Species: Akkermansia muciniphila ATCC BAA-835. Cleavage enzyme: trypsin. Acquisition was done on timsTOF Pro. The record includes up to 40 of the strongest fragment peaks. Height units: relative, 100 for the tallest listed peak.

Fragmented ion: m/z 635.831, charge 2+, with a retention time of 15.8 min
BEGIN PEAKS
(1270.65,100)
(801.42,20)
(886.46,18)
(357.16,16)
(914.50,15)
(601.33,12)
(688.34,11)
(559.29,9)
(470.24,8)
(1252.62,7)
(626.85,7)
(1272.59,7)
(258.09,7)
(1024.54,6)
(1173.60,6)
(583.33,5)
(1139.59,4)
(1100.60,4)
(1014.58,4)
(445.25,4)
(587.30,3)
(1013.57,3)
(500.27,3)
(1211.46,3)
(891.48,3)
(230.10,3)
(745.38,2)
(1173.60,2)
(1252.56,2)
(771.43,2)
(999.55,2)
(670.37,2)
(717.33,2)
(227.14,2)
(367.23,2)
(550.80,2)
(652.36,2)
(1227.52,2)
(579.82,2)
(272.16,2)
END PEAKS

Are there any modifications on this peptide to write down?
Yes, the peptide has carbamidomethylation on C2.

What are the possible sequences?
PC(+57.02)VILENGNVR [0.99]

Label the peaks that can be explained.
ion	m/z
a2+	230.10
b2+	258.09
b3+	357.16
y4+	445.25
b4+	470.24
y5+	559.29
b5+	583.33
y10++	587.30
y6+	688.34
y7+	801.42
y8+	914.50
y9+	1013.57
y9+ isotope	1014.58
y10+	1173.60
parent+	1270.65

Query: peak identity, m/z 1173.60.
m/z: 1173.60 | Ion: y10+ | Description: the last 10 residues (CVILENGNVR), charge 1+

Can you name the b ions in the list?
b2, b3, b4 and b5.

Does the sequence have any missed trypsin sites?
Zero missed sites.

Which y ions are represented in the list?
y4, y5, y6, y7, y8, y9 and y10.